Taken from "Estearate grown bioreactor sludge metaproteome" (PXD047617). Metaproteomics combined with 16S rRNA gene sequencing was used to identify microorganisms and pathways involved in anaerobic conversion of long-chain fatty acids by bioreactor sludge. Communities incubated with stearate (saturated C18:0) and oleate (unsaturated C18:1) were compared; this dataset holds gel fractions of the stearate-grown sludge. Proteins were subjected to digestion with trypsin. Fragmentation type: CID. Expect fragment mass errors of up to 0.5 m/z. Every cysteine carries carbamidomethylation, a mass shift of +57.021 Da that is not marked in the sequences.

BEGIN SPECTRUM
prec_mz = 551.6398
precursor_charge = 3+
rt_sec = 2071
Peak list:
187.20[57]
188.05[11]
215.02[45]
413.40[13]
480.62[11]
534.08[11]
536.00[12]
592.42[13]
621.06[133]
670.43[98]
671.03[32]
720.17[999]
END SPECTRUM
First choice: TIVVGLDMAHEVLQK (90%)
PTMs: none; Precursor error: +0.5 ppm; Share of listed intensity explained: 93%; Bond coverage: 3 of 14; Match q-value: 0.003; Observed mass: 1651.898 Da; Order taken from the database: T1-I2, G5-K15
Peak assignments: a_2 187.20, b_2 215.02, y_11++ 621.06, y_12++ 670.43, y_13++ 720.17